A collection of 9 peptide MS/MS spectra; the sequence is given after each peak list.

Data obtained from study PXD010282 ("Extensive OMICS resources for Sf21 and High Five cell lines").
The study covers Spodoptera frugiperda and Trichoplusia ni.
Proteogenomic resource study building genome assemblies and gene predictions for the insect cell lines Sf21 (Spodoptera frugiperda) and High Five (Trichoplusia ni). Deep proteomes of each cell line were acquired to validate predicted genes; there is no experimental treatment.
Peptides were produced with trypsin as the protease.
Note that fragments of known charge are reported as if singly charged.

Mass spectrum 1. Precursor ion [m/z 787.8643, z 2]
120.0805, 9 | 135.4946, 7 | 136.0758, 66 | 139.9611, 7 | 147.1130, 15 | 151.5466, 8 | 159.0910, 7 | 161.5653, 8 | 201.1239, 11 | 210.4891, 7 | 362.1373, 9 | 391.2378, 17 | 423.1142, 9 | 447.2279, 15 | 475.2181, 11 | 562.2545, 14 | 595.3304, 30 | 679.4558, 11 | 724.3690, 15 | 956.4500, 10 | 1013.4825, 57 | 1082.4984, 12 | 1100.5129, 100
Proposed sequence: [-17.0265]-QSYLSGTMEGFLMK - 0.99
Theoretical neutral mass: 1573.7157 Da | Bonds covered: 8 of 13 | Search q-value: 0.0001
Ions assigned: 120.08 immonium F, 136.08 immonium Y, 147.11 y1, 201.12 int(LS), 362.14 b3, 391.24 y3, 447.23 a4, 475.22 b4, 562.25 b5, 595.33 y5, 724.37 y6, 956.45 y8, 1013.48 y9, 1082.50 y10-H2O, 1100.51 y10

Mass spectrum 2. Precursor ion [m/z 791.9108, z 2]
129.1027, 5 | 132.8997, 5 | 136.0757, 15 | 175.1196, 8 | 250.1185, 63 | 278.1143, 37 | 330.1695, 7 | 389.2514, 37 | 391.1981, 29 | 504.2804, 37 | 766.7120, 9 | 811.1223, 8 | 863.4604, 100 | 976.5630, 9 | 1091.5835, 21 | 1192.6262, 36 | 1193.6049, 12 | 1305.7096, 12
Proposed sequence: YNLITDTTWNTLK - 0.90
Theoretical neutral mass: 1581.8039 Da | Bonds covered: 4 of 12 | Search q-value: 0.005
Ions assigned: 129.10 y1-H2O, 136.08 immonium Y, 250.12 a2, 278.11 b2, 330.17 int(ITD), 391.20 b3, 504.28 b4, 863.46 y7, 1192.63 y10, 1305.71 y11

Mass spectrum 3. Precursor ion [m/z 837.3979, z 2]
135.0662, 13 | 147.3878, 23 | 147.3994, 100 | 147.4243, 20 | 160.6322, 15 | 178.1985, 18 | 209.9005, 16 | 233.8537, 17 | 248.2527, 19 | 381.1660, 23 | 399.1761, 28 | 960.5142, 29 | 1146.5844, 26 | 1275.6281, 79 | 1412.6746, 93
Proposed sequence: NFHEADQLSDRDVK - 0.90
Theoretical neutral mass: 1672.7805 Da | Bonds covered: 4 of 13 | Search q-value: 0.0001
Ions assigned: 381.17 b3-H2O, 399.18 b3, 960.51 y8, 1146.58 y10, 1275.63 y11, 1412.67 y12

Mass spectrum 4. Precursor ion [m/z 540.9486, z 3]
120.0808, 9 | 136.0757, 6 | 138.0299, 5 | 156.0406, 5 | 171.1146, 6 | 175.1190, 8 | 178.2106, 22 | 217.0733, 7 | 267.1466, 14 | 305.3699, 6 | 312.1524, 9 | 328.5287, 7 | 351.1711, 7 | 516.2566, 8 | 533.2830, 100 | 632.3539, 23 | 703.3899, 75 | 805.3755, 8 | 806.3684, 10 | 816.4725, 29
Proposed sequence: QMFAQQALAVPFNR - 0.90
Theoretical neutral mass: 1619.8242 Da | Bonds covered: 5 of 13 | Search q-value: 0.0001
Ions assigned: 120.08 immonium F, 171.11 int(AV), 175.12 y1, 267.15 y4^2, 516.26 y4-NH3, 533.28 y4, 632.35 y5, 703.39 y6, 805.38 b7, 816.47 y7

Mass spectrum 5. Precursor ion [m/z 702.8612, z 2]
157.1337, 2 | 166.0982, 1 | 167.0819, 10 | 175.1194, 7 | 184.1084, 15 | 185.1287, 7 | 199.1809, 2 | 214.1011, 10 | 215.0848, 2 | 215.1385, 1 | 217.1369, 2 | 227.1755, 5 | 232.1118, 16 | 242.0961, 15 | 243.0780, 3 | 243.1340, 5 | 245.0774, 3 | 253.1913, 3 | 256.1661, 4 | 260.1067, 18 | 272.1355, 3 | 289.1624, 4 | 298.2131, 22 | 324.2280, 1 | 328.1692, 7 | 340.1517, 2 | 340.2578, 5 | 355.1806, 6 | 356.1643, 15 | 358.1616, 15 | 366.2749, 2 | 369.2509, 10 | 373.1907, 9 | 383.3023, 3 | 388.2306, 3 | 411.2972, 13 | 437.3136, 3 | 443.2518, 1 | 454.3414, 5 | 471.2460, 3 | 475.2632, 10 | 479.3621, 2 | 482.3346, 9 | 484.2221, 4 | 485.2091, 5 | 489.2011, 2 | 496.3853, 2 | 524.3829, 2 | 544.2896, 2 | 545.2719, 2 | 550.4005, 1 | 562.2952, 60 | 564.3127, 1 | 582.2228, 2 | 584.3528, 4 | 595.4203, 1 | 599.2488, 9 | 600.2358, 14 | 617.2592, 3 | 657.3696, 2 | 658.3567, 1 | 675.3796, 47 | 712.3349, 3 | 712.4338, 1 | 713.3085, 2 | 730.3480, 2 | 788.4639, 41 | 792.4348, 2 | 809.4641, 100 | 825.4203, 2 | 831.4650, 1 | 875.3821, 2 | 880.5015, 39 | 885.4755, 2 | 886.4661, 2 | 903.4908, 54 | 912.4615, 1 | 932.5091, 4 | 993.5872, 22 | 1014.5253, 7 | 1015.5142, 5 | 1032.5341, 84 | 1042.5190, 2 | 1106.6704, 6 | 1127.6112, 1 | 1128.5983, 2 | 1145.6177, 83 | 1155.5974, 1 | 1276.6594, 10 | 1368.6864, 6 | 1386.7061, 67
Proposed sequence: QMIEDLISSVNR - 0.99
Theoretical neutral mass: 1403.7079 Da | Bonds covered: 11 of 11 | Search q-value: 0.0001
Ions assigned: 175.12 y1, 199.18 int(LI-CO), 215.14 int(IE-CO), 227.18 int(LI), 232.11 a2, 242.10 b2-H2O, 243.08 b2-NH3, 243.13 int(IE), 245.08 int(ED), 260.11 b2, 272.14 y2-NH3, 289.16 y2, 340.15 int(IED-H2O), 355.18 b3-H2O, 356.16 b3-NH3, 358.16 int(IED), 373.19 b3, 388.23 y3, 471.25 int(IEDL), 475.26 y4, 484.22 b4-H2O, 485.21 b4-NH3, 489.20 int(MIED), 544.29 y5-H2O, 545.27 y5-NH3, 562.30 y5, 564.31 y10-H2O^2, 599.25 b5-H2O, 600.24 b5-NH3, 617.26 b5, 657.37 y6-H2O, 658.36 y6-NH3, 675.38 y6, 712.33 b6-H2O, 730.35 b6, 788.46 y7, 825.42 b7-H2O, 885.48 y8-H2O, 886.47 y8-NH3, 903.49 y8, 1014.53 y9-H2O, 1015.51 y9-NH3, 1032.53 y9, 1127.61 y10-H2O, 1128.60 y10-NH3, 1145.62 y10, 1276.66 y11

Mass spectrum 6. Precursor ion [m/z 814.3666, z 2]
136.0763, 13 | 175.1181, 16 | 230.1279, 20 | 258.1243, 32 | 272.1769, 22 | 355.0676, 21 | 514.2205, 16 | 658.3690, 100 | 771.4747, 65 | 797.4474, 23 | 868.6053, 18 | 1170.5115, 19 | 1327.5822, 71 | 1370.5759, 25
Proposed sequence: AWAEYSM[+15.9949]DPSLWR - 0.90
Theoretical neutral mass: 1626.7137 Da | Bonds covered: 4 of 12 | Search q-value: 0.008
Ions assigned: 136.08 immonium Y, 175.12 y1, 230.13 a2, 258.12 b2, 658.37 y5, 1170.51 y9

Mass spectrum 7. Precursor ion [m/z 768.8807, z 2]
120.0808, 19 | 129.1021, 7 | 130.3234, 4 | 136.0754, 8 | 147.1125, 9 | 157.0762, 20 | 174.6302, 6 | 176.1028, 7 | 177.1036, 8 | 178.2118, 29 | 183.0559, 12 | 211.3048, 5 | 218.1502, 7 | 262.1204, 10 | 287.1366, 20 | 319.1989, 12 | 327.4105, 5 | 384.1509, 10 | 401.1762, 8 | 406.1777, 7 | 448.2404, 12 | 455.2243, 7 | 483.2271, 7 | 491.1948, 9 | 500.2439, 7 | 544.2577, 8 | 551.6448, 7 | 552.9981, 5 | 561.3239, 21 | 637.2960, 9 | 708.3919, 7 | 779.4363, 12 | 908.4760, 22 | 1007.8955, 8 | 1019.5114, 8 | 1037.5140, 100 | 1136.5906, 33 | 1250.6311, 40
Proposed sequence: TGQNVEEAFLETAK - 0.99
Theoretical neutral mass: 1535.7468 Da | Bonds covered: 11 of 13 | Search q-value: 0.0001
Ions assigned: 120.08 immonium F, 129.10 y1-H2O, 147.11 y1, 218.15 y2, 287.14 b3, 319.20 y3, 384.15 b4-NH3, 401.18 b4, 448.24 y4, 483.23 b5-NH3, 500.24 b5, 561.32 y5, 708.39 y6, 779.44 y7, 908.48 y8, 1019.51 y9-H2O, 1037.51 y9, 1136.59 y10, 1250.63 y11

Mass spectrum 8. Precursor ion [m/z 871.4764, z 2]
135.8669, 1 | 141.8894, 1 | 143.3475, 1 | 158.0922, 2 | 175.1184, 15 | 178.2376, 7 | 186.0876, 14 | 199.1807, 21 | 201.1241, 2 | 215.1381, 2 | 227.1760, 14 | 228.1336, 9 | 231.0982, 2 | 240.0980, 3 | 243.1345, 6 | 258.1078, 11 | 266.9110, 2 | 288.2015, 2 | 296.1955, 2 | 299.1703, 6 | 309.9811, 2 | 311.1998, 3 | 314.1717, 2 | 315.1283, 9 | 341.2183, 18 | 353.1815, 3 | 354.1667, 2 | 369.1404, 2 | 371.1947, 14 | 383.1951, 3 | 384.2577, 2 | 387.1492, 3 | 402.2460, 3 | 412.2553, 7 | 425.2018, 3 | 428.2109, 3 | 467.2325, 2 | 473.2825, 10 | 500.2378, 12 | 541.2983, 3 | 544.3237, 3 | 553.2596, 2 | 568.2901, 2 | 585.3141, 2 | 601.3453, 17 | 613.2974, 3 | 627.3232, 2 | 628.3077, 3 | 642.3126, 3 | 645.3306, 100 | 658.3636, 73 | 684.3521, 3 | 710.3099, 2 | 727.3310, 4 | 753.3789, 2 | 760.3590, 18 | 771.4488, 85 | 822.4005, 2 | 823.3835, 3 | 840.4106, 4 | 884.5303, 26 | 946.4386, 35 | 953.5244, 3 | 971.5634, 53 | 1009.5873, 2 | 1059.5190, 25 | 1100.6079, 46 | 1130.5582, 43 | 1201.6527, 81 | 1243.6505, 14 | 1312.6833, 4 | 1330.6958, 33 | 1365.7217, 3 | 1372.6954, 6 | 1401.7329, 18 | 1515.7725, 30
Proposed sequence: ILNAETESIIGGAANIR - 0.99
Theoretical neutral mass: 1740.9370 Da | Bonds covered: 15 of 16 | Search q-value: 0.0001
Ions assigned: 158.09 y1-NH3, 175.12 y1, 186.09 int(NA), 199.18 a2, 201.12 int(SI), 227.18 b2, 228.13 int(LN), 231.10 int(ET), 288.20 y2, 299.17 int(LNA), 315.13 int(NAE), 341.22 b3, 384.26 a4, 402.25 y3, 412.26 b4, 428.21 int(LNAE), 473.28 y4, 541.30 b5, 544.32 y5, 601.35 y6, 658.36 y7, 753.38 b7-H2O, 771.45 y8, 840.41 b8-H2O, 884.53 y9, 971.56 y10, 1100.61 y11, 1201.65 y12, 1312.68 y13-H2O, 1330.70 y13, 1401.73 y14, 1515.77 y15

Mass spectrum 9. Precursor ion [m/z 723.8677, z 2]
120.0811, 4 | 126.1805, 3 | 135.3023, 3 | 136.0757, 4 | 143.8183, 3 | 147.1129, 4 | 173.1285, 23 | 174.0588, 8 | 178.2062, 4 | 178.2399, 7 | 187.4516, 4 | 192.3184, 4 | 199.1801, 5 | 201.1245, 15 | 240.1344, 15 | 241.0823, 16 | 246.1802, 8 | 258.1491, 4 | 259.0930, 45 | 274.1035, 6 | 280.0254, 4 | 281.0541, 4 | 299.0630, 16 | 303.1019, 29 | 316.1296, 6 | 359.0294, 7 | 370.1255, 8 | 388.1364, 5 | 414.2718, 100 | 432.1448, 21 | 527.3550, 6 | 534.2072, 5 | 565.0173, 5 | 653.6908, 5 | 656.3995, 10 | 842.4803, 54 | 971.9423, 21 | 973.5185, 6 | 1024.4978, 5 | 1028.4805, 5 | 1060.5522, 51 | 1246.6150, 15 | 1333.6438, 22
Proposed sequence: LSGESMWELPAVK - 0.99
Theoretical neutral mass: 1445.7225 Da | Bonds covered: 10 of 12 | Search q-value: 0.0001
Ions assigned: 147.11 y1, 173.13 a2, 201.12 b2, 240.13 b3-H2O, 246.18 y2, 274.10 int(SGE), 316.13 int(WE), 414.27 y4, 527.36 y5, 656.40 y6, 842.48 y7, 973.52 y8, 1060.55 y9, 1246.62 y11, 1333.64 y12